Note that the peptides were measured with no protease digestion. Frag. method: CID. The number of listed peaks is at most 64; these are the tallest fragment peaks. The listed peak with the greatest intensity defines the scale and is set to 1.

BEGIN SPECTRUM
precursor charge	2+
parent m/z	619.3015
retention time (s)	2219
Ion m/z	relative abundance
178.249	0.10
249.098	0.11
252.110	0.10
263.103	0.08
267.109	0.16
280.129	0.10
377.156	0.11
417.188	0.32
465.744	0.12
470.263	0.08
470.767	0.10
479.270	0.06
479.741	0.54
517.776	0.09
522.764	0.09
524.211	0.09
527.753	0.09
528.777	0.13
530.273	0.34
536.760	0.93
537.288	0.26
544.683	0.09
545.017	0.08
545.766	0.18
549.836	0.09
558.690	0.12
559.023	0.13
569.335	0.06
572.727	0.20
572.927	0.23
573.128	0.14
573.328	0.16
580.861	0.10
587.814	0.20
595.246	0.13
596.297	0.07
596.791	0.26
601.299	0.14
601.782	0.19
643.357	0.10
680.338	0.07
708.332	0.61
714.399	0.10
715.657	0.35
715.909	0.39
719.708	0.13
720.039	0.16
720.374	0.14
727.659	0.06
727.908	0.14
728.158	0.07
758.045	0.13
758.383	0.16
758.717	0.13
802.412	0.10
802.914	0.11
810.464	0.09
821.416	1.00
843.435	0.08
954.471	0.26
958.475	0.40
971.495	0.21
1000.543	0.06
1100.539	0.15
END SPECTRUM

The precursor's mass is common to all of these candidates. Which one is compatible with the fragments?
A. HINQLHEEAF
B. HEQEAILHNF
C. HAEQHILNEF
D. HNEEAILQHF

It's B: HEQEAILHNF. Tally of matched b and y ions: 2 for A, 16 for B, 2 for C and 3 for D.

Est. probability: 99%
Marked peaks:
b(2)-18	249.098
HN internal	252.110
y(2)-17	263.103
b(2)	267.109
y(2)	280.129
b(3)-18	377.156
y(3)	417.188
b(8)^2+	479.741
b(4)	524.211
b(9)-18^2+	527.753
y(4)	530.273
b(9)^2+	536.760
b(5)	595.246
y(5)	643.357
a(6)	680.338
b(6)	708.332
y(6)	714.399
b(7)	821.416
y(7)	843.435
y(8)-17	954.471
b(8)	958.475
y(8)	971.495
y(9)	1100.539